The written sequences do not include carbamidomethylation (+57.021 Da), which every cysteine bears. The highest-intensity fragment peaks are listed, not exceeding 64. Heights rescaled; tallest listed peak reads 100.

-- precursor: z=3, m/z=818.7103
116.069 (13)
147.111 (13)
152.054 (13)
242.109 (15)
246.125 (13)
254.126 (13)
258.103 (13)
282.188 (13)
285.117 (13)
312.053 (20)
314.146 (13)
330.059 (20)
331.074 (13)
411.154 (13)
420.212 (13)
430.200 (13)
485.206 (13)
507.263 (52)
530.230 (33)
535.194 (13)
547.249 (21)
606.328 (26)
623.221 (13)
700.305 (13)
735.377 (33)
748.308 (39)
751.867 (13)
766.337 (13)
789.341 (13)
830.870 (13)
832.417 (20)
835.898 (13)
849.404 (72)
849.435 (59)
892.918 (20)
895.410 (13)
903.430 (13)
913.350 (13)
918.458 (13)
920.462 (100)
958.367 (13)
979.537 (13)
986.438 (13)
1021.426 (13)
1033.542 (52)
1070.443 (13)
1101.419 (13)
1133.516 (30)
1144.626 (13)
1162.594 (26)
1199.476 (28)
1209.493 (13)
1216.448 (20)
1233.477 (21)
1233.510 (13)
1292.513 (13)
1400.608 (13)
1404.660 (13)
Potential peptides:
#1 STPDFSTAENNQELANEVSCLK, probability 90%
Elemental formula: C101H160N28O41S
Calculated mass: 2453.1016 Da
Protein match: Uncharacterized protein YecF (yecF, P0AD07)
Residues: 2-23
Species: Escherichia coli
Measured neutral mass: 2453.109 Da
Matched peaks: 147.11 y1 | 507.26 y4 | 606.33 y5 | 735.38 y6 | 849.40 y7 | 920.46 y8 | 1033.54 y9 | 1162.59 y10 | 1404.66 y12 | 1133.52 y20++ | 1292.51 b12 | 903.43 y8-NH3 | 530.23 b5-H2O | 789.34 b8-H2O

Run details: Origin (species): Escherichia coli. The proteins had been digested by trypsin. Data acquired on TripleTOF 5600.